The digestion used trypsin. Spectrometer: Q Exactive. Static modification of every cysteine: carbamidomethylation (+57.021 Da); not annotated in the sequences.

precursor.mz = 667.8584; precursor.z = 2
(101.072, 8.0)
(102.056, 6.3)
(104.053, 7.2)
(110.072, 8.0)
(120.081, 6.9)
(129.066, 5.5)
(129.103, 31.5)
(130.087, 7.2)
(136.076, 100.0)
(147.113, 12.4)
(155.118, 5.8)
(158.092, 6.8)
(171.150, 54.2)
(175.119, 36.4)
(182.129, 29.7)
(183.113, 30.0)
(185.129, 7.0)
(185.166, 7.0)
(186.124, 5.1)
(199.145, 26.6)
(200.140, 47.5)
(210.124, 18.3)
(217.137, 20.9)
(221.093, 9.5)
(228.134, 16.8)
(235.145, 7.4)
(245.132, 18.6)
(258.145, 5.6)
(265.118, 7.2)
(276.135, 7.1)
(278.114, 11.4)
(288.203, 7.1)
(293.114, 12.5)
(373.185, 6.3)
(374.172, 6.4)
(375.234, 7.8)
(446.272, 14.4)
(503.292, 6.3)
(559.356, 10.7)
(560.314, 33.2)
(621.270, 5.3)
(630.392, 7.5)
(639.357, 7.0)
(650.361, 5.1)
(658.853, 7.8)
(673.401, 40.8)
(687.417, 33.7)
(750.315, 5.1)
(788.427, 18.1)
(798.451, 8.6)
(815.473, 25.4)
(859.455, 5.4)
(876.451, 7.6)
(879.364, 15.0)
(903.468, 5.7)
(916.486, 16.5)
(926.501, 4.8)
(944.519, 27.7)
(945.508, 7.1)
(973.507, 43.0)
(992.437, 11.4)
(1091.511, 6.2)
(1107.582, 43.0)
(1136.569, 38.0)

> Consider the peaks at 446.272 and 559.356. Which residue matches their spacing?
A difference of 113.084 is observed; it matches leucine or isoleucine (L/I), residue mass 113.084.

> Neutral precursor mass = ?
With 1.00728 as the proton mass, (m/z − 1.00728) × 2 = 1333.702 Da.

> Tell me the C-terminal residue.
R, that is, arginine.

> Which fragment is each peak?
| m/z | ion |
|---|---|
| 175.119 | y1 |
| 288.203 | y2 |
| 375.234 | y3 |
| 446.272 | y4 |
| 559.356 | y5 |
| 630.392 | y6 |
| 687.417 | y7 |
| 815.473 | y8 |
| 944.519 | y9 |
| 1107.582 | y10 |
| 228.134 | b2 |
| 158.092 | y1-NH3 |
| 798.451 | y8-NH3 |
| 926.501 | y9-H2O |
| 210.124 | b2-H2O |
| 373.185 | b3-H2O |
| 374.172 | b3-NH3 |
| 101.072 | a1 |
| 200.140 | a2 |
| 658.853 | precursor-H2O^2+ |
| 129.066 | GA internal |
| 185.129 | AL internal |
| 265.118 | YE-CO internal |
| 293.114 | YE internal |
| 102.056 | Imm-E |
| 136.076 | Imm-Y |

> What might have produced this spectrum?
QVYEQGALASIR
Conf.: 0.99

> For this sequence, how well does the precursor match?
We calculate m/z 667.8568, so the error is +2.4 ppm.

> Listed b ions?
b2.

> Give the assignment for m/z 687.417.
For m/z 687.417, the assignment is y7: the last 7 residues (GALASIR), charge 1+.

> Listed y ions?
y1, y2, y3, y4, y5, y6, y7, y8, y9 and y10.